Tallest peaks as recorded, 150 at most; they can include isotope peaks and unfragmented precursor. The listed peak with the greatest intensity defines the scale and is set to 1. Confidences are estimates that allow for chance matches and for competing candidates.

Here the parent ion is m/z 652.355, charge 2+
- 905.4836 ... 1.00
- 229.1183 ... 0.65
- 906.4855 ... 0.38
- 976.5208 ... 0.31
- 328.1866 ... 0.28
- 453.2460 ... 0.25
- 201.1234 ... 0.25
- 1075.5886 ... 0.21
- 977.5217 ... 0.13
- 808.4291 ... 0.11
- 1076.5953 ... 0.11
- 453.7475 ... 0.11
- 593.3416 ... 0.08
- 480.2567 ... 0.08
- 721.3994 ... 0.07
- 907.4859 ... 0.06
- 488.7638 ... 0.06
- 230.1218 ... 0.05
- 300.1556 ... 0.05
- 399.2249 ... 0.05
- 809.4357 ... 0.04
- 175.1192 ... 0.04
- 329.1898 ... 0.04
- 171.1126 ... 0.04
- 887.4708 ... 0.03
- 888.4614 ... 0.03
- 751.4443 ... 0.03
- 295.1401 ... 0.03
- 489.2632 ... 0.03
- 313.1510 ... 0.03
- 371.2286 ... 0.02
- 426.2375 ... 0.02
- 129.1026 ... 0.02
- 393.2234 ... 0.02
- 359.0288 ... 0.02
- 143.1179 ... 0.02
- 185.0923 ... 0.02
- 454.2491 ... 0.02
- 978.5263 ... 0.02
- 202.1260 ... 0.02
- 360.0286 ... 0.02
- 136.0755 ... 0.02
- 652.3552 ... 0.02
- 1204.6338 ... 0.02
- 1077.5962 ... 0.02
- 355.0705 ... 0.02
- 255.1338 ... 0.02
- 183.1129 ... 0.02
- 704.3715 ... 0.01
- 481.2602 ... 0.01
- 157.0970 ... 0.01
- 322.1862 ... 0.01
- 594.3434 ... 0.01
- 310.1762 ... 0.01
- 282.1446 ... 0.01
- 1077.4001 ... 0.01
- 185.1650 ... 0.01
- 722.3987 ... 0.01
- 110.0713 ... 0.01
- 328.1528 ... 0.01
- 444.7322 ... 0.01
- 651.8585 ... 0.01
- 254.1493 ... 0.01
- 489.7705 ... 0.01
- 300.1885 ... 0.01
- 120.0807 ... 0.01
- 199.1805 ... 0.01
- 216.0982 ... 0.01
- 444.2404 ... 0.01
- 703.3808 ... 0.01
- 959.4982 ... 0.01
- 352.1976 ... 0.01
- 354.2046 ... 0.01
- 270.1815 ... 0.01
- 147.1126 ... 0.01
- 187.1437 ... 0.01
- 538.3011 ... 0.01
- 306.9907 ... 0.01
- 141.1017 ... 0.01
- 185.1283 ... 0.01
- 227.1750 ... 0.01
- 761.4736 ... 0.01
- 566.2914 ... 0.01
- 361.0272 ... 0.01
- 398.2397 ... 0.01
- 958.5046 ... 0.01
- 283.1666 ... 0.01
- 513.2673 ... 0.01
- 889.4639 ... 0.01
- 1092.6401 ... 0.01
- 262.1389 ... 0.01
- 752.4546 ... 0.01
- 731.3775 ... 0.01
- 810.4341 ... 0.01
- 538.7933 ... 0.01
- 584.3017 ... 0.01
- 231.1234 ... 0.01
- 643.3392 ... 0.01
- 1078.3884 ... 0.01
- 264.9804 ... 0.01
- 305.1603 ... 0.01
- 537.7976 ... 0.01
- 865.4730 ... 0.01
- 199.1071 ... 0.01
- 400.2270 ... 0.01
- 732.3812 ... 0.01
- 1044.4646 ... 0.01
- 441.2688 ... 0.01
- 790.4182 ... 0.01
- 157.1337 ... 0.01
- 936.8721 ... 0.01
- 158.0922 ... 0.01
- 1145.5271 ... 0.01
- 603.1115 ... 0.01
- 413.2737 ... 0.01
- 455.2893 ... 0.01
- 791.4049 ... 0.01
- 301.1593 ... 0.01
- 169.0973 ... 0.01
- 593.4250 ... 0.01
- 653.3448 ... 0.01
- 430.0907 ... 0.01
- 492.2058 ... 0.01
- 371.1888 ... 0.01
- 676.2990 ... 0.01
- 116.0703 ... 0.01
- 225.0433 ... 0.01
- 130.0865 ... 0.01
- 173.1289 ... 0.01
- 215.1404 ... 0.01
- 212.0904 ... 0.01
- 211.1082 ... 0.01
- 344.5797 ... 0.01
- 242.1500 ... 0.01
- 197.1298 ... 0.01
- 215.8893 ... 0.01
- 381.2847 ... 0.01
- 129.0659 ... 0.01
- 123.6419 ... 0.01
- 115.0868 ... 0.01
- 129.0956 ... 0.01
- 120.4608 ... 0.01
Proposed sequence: VEVAPSQLSAFR
ID confidence: 0.99
PTMs: none; Calculated mass: 1302.6932 Da; Explained intensity: 92%; Cleavages seen: 11 of 11; Source protein: Carbonic anhydrase 5A, mitochondrial (CA5A, P35218); Position in protein: 252-263; Taxon: Homo sapiens; Stretches of unproven order: none
Peak assignments: immonium F = 120.0807 | AP-CO internal = 141.1017 | VA-CO internal = 143.1179 | PS-CO internal = 157.0970 | y1-NH3 = 158.0922 | AP internal = 169.0973 | VA internal = 171.1126 | y1 = 175.1192 | PS internal = 185.0923 | a2 = 201.1234 | a2 isotope = 202.1260 | b2-H2O = 211.1082 | SQ internal = 216.0982 | b2 = 229.1183 | b2 isotope = 230.1218 | b2 2nd isotope = 231.1234 | QL internal = 242.1500 | EVA-H2O internal = 282.1446 | PSQ-H2O internal = 295.1401 | EVA internal = 300.1556 | a3 = 300.1885 | EVA internal isotope = 301.1593 | y2-NH3 = 305.1603 | b3-H2O = 310.1762 | PSQ internal = 313.1510 | y2 = 322.1862 | b3 = 328.1866 | b3 isotope = 329.1898 | y6-H2O^2+ = 352.1976 | a4 = 371.2286 | y3 = 393.2234 | b4 = 399.2249 | b4 isotope = 400.2270 | PSQL internal = 426.2375 | y8-H2O^2+ = 444.2404 | y8-NH3^2+ = 444.7322 | y8^2+ = 453.2460 | y8^2+ isotope = 453.7475 | y8^2+ 2nd isotope = 454.2491 | y4 = 480.2567 | y4 isotope = 481.2602 | y9^2+ = 488.7638 | y9^2+ isotope = 489.2632 | PSQLS internal = 513.2673 | y10^2+ = 538.3011 | PSQLSA internal = 584.3017 | y5 = 593.3416 | y5 isotope = 594.3434 | precursor^2+ = 652.3552 | y6-NH3 = 704.3715 | y6 = 721.3994 | y6 isotope = 722.3987 | y7-H2O = 790.4182 | y7-NH3 = 791.4049 | y7 = 808.4291 | y7 isotope = 809.4357 | y7 2nd isotope = 810.4341 | y8-H2O = 887.4708 | y8-NH3 = 888.4614 | y8-NH3 isotope = 889.4639 | y8 = 905.4836 | y8 isotope = 906.4855 | y8 2nd isotope = 907.4859 | y9-H2O = 958.5046 | y9-NH3 = 959.4982 | y9 = 976.5208 | y9 isotope = 977.5217 | y9 2nd isotope = 978.5263 | y10 = 1075.5886 | y10 isotope = 1076.5953 | y10 2nd isotope = 1077.5962 | y11 = 1204.6338

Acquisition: The sample was prepared from Homo sapiens. The method of fragmentation was HCD.